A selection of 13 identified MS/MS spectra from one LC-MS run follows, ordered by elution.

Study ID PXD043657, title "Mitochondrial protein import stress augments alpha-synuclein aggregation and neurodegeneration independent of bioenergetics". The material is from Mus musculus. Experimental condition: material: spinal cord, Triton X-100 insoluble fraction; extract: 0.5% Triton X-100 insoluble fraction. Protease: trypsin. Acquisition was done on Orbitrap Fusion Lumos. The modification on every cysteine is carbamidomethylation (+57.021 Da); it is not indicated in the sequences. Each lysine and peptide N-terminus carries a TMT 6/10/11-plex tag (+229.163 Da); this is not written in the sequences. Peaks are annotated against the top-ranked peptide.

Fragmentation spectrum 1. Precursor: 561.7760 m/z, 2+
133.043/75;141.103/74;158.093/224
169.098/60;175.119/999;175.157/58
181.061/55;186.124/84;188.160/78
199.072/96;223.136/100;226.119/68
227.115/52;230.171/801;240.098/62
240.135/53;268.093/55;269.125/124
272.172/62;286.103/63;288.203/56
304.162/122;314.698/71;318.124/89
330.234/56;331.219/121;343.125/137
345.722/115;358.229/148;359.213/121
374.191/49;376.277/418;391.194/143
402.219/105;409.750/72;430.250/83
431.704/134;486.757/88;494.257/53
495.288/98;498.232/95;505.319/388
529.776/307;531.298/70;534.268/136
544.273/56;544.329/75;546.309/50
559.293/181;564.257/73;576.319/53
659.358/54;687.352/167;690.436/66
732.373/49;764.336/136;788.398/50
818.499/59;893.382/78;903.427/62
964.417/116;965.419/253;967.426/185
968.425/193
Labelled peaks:
- y1, 175.119
- y4, 564.257
- y6, 764.336
- b1, 359.213
- b2, 430.250
- b3, 559.293
- b4, 687.352
- b5, 788.398
- y1-NH3, 158.093
- y2-NH3, 318.124
- a1, 331.219
- a3, 531.298
- a4, 659.358
- imm(C(cam)), 133.043
- intact tag, 230.171
Top hit: EAEQTCR - 99%
Precursor error: +3.2 ppm
Explained intensity: 38%
Backbone bonds with an ion: 6 of 6
Stretches of unproven order: none

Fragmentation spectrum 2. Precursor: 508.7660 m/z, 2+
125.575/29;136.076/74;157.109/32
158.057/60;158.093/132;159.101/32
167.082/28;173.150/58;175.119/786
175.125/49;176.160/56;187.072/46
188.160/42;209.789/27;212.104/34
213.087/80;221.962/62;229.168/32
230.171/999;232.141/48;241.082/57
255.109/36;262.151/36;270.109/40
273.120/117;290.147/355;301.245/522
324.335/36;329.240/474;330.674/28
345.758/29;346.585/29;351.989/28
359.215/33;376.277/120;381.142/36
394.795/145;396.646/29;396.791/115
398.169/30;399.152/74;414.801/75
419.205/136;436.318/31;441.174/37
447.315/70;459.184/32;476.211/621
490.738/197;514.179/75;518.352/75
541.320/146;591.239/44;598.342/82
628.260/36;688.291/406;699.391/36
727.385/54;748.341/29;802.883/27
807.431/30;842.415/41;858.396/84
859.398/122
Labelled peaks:
- y1, 175.119
- y2, 290.147
- y4, 476.211
- y5, 591.239
- y6, 688.291
- b1, 329.240
- b3, 541.320
- b4, 598.342
- b5, 727.385
- b6, 842.415
- y1-H2O, 157.109
- y1-NH3, 158.093
- y2-NH3, 273.120
- y4-NH3, 459.184
- a1, 301.245
- a5, 699.391
- internal GE, 187.072
- internal PD, 213.087
- internal PDG, 270.109
- internal PDGE, 399.152
- internal PDGED, 514.179
- intact tag, 230.171
Top hit: VPDGEDR - 99%
Precursor error: +3.7 ppm
Explained intensity: 69%
Backbone bonds with an ion: 6 of 6
Stretches of unproven order: none

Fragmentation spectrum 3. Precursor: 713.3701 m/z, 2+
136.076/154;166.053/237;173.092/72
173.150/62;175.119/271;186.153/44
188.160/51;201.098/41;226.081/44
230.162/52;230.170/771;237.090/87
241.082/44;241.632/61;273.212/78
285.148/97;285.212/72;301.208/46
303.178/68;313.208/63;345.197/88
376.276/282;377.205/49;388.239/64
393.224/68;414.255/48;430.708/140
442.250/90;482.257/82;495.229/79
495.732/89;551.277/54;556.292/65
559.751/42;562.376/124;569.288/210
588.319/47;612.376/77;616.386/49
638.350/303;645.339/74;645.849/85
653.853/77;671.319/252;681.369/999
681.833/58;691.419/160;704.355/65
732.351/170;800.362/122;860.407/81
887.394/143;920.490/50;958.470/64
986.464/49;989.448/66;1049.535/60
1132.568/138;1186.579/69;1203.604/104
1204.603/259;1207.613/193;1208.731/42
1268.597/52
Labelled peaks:
- y1, 376.276
- y3, 562.376
- y4, 691.419
- y6, 920.490
- y7, 1049.535
- b1, 377.205
- b2-CH4SO, 442.250
- b3-CH4SO, 556.292
- b4-CH4SO, 671.319
- b5-CH4SO, 800.362
- b6-CH4SO, 887.394
- b7-CH4SO, 986.464
- prec-CH4SO^2, 681.369
- intact tag, 230.170
Top hit: M(ox)ENDESVK - 90%
Precursor error: +2.4 ppm
Explained intensity: 41%
Backbone bonds with an ion: 5 of 7
Stretches of unproven order: N3-D4, S6-V7

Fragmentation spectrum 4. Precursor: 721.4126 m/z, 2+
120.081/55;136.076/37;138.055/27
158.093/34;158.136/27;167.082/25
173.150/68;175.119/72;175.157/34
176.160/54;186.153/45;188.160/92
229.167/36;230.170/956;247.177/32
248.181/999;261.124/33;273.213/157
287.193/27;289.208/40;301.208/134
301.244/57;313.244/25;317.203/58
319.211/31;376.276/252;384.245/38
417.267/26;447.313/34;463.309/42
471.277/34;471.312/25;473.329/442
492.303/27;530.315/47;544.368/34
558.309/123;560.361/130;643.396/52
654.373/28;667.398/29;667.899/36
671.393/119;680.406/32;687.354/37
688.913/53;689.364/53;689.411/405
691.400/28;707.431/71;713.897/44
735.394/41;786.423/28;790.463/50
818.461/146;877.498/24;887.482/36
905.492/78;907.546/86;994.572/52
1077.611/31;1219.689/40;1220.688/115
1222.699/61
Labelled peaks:
- y1, 376.276
- y2, 473.329
- y3, 560.361
- y4, 707.431
- y6, 907.546
- y7, 994.572
- b1, 301.208
- b5, 735.394
- y8-CH4SO, 1077.611
- b2-CH4SO, 384.245
- b3-CH4SO, 471.277
- b4-CH4SO, 558.309
- b5-CH4SO, 671.393
- b6-CH4SO, 818.461
- b7-CH4SO, 905.492
- a1, 273.213
- prec-CH4SO^2, 689.411
- imm(F), 120.081
- intact tag, 230.170
Top hit: AM(ox)SSLFSPK - 99%
Precursor error: +3.8 ppm
Explained intensity: 54%
Backbone bonds with an ion: 7 of 8
Stretches of unproven order: S4-L5

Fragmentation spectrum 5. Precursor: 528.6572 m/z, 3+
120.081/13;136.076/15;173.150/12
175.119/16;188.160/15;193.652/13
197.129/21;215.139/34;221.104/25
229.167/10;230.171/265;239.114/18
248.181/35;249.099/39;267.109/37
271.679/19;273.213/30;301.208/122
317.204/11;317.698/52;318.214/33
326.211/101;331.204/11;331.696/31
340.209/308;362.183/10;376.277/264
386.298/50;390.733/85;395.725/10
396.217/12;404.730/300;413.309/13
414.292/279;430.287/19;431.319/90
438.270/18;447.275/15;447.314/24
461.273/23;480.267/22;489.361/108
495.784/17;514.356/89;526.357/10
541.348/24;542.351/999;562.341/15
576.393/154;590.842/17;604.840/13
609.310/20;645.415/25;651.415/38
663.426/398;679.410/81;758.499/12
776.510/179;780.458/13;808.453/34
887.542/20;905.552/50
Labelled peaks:
- y1, 376.277
- y2, 489.361
- y3, 576.393
- y4, 663.426
- y5, 776.510
- y6, 905.552
- b1, 301.208
- b2, 414.292
- b3, 542.351
- b4, 679.410
- b4^2, 340.209
- b5, 808.453
- b5^2, 404.730
- b6^2, 461.273
- y4-H2O, 645.415
- y5-H2O, 758.499
- y6-H2O, 887.542
- b4-H2O^2, 331.204
- b4-NH3^2, 331.696
- b5-H2O^2, 395.725
- b5-NH3^2, 396.217
- b7-H2O^2, 495.784
- a1, 273.213
- a2, 386.298
- a3, 514.356
- a4, 651.415
- a5, 780.458
- internal HE-CO, 239.114
- internal HE-H2O, 249.099
- internal HE, 267.109
- intact tag, 230.171
Top hit: AIQHEISSLK - 99%
Precursor error: +3.1 ppm
Explained intensity: 83%
Backbone bonds with an ion: 9 of 9
Stretches of unproven order: none

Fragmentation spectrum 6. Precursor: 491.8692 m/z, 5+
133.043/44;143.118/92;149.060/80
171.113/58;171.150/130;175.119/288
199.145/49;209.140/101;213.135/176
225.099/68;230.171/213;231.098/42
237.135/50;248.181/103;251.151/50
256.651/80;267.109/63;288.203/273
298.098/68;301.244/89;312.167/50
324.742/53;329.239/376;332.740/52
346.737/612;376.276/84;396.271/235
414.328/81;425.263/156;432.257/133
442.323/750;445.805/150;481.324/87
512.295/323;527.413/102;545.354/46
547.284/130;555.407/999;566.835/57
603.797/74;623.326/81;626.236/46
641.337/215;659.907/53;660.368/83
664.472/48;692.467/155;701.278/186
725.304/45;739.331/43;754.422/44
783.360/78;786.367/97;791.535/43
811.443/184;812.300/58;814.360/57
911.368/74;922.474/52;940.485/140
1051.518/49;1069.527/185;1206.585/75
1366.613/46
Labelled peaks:
- y1, 175.119
- y2, 288.203
- y3, 425.263
- y3^2, 213.135
- y4, 512.295
- y4^2, 256.651
- y5, 641.337
- y6, 754.422
- y7, 811.443
- y8, 940.485
- y9, 1069.527
- y10, 1206.585
- y10^2, 603.797
- y11, 1366.613
- y13^2, 783.360
- b1, 329.239
- b2, 442.323
- b3, 555.407
- b4, 692.467
- b4^2, 346.737
- b5, 791.535
- b5^2, 396.271
- b6^2, 445.805
- b7^2, 481.324
- b8^2, 545.354
- y5-H2O, 623.326
- y5-H2O^2, 312.167
- y8-H2O, 922.474
- y9-H2O, 1051.518
- y12-NH3^2, 739.331
- a1, 301.244
- a2, 414.328
- a3, 527.413
- a4, 664.472
- internal VA-CO, 143.118
- internal VA, 171.113
- internal VV-CO, 171.150
- internal VV, 199.145
- internal HV-CO, 209.140
- internal SH, 225.099
- internal HV, 237.135
- internal IH, 251.151
- internal HE, 267.109
- internal CH, 298.098
- imm(C(cam)), 133.043
- intact tag, 230.171
Top hit: VIIHVVAQCHEEGLESHLR - 99%
Precursor error: +3.7 ppm
Explained intensity: 84%
Backbone bonds with an ion: 18 of 18
Stretches of unproven order: none

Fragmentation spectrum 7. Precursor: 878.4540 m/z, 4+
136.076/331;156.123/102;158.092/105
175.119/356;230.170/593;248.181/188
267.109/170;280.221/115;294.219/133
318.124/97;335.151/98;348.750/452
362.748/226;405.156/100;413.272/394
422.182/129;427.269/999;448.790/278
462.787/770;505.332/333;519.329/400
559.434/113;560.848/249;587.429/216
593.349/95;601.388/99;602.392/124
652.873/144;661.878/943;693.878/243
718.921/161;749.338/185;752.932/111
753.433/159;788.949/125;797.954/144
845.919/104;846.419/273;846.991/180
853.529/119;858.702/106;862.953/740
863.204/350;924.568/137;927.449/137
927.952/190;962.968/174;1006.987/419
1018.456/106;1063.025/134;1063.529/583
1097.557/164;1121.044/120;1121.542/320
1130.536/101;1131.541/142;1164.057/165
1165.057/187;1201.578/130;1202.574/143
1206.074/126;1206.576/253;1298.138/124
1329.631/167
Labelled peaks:
- y1, 175.119
- y2, 335.151
- y3, 422.182
- y6, 749.338
- y15^2, 845.919
- y16^2, 927.449
- y17^2, 962.968
- y19^2, 1063.025
- y21^2, 1164.057
- y24^2, 1329.631
- b1, 587.429
- b1^2, 294.219
- b2^2, 362.748
- b3, 853.529
- b3^2, 427.269
- b4, 924.568
- b4^2, 462.787
- b5^2, 519.329
- b8^2, 693.878
- y1-NH3, 158.092
- y2-NH3, 318.124
- y3-NH3, 405.156
- y4-NH3^2, 267.109
- y9-NH3, 1130.536
- y10-NH3, 1201.578
- a1, 559.434
- imm(Y), 136.076
- intact tag, 230.170
- y16^2 M+1, 927.952
- y10-NH3 M+1, 1202.574
Top hit: KHEALM(ox)SDLSAYGSSIQALREQAQSCR - 99%
Precursor error: +3.1 ppm
Explained intensity: 45%
Backbone bonds with an ion: 14 of 26
Stretches of unproven order: S7-D8, L9-S10, G13-E21, Q22-Q24

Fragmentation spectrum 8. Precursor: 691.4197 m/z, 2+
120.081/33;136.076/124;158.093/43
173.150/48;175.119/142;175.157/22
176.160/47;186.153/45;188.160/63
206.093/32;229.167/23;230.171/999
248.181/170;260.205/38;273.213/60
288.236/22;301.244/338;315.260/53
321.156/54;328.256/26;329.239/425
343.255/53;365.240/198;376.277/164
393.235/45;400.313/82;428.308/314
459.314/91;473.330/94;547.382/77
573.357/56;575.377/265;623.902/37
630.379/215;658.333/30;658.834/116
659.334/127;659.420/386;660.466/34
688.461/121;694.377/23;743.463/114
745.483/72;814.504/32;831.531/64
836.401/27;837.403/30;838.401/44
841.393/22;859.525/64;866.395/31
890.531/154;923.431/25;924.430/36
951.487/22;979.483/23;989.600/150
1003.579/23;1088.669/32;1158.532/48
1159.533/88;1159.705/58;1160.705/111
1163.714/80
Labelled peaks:
- y1, 376.277
- y4, 694.377
- b1, 329.239
- b2, 428.308
- b3, 575.377
- b4, 688.461
- b5, 745.483
- b6, 859.525
- y2-CH4SO, 459.314
- y3-CH4SO, 573.357
- y4-CH4SO, 630.379
- y5-CH4SO, 743.463
- y6-CH4SO, 890.531
- y7-CH4SO, 989.600
- a1, 301.244
- a2, 400.313
- a3, 547.382
- a4, 660.466
- a6, 831.531
- prec-CH4SO^2, 659.420
- imm(F), 120.081
- intact tag, 230.171
Top hit: VVFLGNM(ox)K - 99%
Precursor error: +3.2 ppm
Explained intensity: 63%
Backbone bonds with an ion: 7 of 7
Stretches of unproven order: none

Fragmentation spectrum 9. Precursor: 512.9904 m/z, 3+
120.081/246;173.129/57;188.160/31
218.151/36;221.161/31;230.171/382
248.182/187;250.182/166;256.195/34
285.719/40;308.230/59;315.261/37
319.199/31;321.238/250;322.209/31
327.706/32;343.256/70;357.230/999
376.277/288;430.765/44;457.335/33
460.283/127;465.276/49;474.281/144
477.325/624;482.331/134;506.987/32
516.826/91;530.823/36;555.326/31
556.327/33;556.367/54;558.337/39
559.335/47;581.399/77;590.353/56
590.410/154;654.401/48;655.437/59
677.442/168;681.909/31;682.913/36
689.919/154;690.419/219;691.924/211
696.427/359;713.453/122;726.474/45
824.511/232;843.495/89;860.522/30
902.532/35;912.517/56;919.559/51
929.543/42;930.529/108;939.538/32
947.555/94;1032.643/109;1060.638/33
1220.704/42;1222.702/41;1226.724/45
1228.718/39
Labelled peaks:
- y1, 376.277
- y2, 477.325
- y3, 590.410
- y4, 677.442
- y5, 824.511
- y6, 939.538
- b1, 343.256
- b2^2, 250.182
- b4, 713.453
- b4^2, 357.230
- b5, 860.522
- b5^2, 430.765
- b6, 947.555
- b6^2, 474.281
- b7, 1060.638
- b7^2, 530.823
- b2-NH3, 482.331
- b3-NH3, 581.399
- b4-NH3, 696.427
- b5-NH3, 843.495
- b6-H2O, 929.543
- b6-NH3, 930.529
- b6-H2O^2, 465.276
- a1, 315.261
- a6, 919.559
- a7, 1032.643
- prec-H2O^3, 506.987
- imm(F), 120.081
- intact tag, 230.171
Top hit: IRVDFSITK - 99%
Precursor error: +3.4 ppm
Explained intensity: 67%
Backbone bonds with an ion: 8 of 8
Stretches of unproven order: none

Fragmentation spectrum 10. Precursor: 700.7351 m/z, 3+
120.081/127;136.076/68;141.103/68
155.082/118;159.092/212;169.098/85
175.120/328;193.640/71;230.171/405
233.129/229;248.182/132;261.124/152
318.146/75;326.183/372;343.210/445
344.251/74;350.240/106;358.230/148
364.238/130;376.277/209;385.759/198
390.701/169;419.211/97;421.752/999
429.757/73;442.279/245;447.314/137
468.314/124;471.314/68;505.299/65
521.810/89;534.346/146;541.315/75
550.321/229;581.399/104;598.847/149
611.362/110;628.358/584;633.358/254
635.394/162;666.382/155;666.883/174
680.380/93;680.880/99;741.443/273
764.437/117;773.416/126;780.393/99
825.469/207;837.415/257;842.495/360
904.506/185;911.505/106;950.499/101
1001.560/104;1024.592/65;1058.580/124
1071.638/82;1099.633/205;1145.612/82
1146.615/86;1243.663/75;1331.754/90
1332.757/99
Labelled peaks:
- y1, 175.120
- y3, 343.210
- y4, 442.279
- y5, 628.358
- y6, 741.443
- y7, 904.506
- y8, 1001.560
- y9, 1058.580
- y10, 1145.612
- b1^2, 193.640
- b4^2, 364.238
- b5, 842.495
- b5^2, 421.752
- b7^2, 521.810
- b8, 1099.633
- b8^2, 550.321
- b9^2, 598.847
- b10^2, 680.380
- y3-NH3, 326.183
- b2-NH3, 468.314
- b3-NH3, 581.399
- b5-NH3, 825.469
- b7-H2O, 1024.592
- b8-H2O^2, 541.315
- a8, 1071.638
- internal PA-CO, 141.103
- internal GP, 155.082
- internal PA, 169.098
- internal PY-CO, 233.129
- internal PY, 261.124
- internal GPY, 318.146
- imm(Y), 136.076
- imm(W), 159.092
- intact tag, 230.171
- b10^2 M+1, 680.880
- y10 M+1, 1146.615
Top hit: RVIEDLSGPYIWVPAR - 99%
Precursor error: +5.0 ppm
Explained intensity: 67%
Backbone bonds with an ion: 12 of 15
Stretches of unproven order: V2-E4, P14-A15
Likely also present: FAGQM(ox)GIQLFETSAK (3+), giving y1 376.277, y2 447.314, b3 505.299, y3 534.346, b4 633.358, y4 635.394, y5 764.437, b5 780.393, b6 837.415, y6 911.505, b7 950.499

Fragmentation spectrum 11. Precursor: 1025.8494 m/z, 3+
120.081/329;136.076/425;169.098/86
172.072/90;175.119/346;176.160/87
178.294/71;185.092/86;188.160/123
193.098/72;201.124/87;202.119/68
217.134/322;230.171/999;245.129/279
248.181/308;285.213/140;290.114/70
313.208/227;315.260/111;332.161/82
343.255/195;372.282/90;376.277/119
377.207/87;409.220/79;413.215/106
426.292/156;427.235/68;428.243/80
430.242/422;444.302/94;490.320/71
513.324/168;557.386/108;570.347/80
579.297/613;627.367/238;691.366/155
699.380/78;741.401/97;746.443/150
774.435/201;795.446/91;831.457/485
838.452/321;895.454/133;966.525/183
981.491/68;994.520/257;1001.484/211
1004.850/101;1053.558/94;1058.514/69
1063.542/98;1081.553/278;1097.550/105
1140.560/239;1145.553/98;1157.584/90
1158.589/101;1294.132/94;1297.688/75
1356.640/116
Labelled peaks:
- y1, 175.119
- y4, 430.242
- y8^2, 428.243
- y11, 1157.584
- y11^2, 579.297
- b1, 377.207
- b5, 691.366
- b7, 895.454
- b8, 1058.514
- b9, 1145.553
- y2-NH3, 245.129
- y4-NH3, 413.215
- y7-NH3, 741.401
- y8-NH3, 838.452
- y11-NH3, 1140.560
- y13-NH3, 1356.640
- b2-CH4SO, 426.292
- b3-CH4SO, 513.324
- b4-CH4SO, 570.347
- b5-CH4SO, 627.367
- b6-CH4SO, 774.435
- b7-CH4SO, 831.457
- b8-CH4SO, 994.520
- b9-CH4SO, 1081.553
- internal SPF, 332.161
- imm(F), 120.081
- imm(Y), 136.076
- intact tag, 230.171
- y11 M+1, 1158.589
Top hit: M(ox)LSGGFGYSPFLSITDGNMPATRPASR - 90%
Precursor error: +3.5 ppm
Explained intensity: 63%
Backbone bonds with an ion: 9 of 26
Stretches of unproven order: L2-G5, F6-G7, P10-D16, G17-M19, P20-R23, P24-S26

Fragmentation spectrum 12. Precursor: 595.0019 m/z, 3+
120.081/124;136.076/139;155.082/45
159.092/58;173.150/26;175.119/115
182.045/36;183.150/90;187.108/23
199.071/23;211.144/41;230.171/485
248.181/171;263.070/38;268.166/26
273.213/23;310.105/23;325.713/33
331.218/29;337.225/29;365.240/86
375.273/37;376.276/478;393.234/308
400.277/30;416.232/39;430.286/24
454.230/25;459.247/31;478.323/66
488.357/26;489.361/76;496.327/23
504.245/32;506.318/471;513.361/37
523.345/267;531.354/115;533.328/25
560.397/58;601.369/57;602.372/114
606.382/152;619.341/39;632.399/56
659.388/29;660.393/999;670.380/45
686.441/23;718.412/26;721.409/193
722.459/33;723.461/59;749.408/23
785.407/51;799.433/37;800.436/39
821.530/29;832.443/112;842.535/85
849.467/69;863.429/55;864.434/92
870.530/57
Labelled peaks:
- y1, 376.276
- y2, 523.345
- y3, 670.380
- y4, 785.407
- b1, 393.234
- b2, 506.318
- b4, 660.393
- b6, 870.530
- y3-CH4SO, 606.382
- y4-CH4SO, 721.409
- y5-CH4SO, 849.467
- a1, 365.240
- a2, 478.323
- a4, 632.399
- a6, 842.535
- internal PG, 155.082
- internal LP-CO, 183.150
- internal LP, 211.144
- internal DM(ox), 263.070
- internal LPG, 268.166
- internal PLQD, 454.230
- imm(F), 120.081
- imm(Y), 136.076
- intact tag, 230.171
Top hit: YLPGPLQDM(ox)FK - 99%
Precursor error: +2.6 ppm
Explained intensity: 70%
Backbone bonds with an ion: 8 of 10
Stretches of unproven order: P3-G4, P5-L6
Likely also present: TVTAM(ox)DVVYALK (3+), giving b2 430.286, y2 489.361, y3 560.397, b4 602.372, y4 723.461, b5 749.408, b6 864.434

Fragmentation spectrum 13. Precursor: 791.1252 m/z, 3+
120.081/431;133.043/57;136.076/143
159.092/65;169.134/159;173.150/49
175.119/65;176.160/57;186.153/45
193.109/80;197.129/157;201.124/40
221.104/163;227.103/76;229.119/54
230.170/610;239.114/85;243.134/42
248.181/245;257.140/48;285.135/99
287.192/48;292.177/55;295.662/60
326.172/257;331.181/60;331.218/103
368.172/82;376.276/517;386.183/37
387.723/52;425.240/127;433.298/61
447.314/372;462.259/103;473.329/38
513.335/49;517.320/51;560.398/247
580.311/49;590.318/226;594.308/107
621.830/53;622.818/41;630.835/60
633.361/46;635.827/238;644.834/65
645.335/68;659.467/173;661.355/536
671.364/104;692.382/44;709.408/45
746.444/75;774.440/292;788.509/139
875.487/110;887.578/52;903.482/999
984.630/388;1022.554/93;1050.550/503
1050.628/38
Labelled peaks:
- y1, 376.276
- y2, 447.314
- y3, 560.398
- y4, 659.467
- y5, 788.509
- y6, 887.578
- y7, 984.630
- b1, 331.218
- b2, 462.259
- b3, 590.318
- b4, 661.355
- b5, 774.440
- b6, 903.482
- b7, 1050.550
- b8^2, 594.308
- b9^2, 644.834
- b9-H2O^2, 635.827
- a4, 633.361
- a5, 746.444
- a6, 875.487
- a7, 1022.554
- internal VP-CO, 169.134
- internal VP, 197.129
- internal TV, 201.124
- internal HT-H2O, 221.104
- internal VE, 229.119
- internal HT, 239.114
- internal LE, 243.134
- internal FH-CO, 257.140
- internal FH, 285.135
- internal PVE, 326.172
- internal FHT-H2O, 368.172
- internal FHT, 386.183
- internal VPVE, 425.240
- imm(F), 120.081
- intact tag, 230.170
- b9^2 M+1, 645.335
Top hit: TMQALEFHTVPVEVLAK - 99%
Precursor error: +6.4 ppm
Explained intensity: 81%
Backbone bonds with an ion: 16 of 16
Stretches of unproven order: none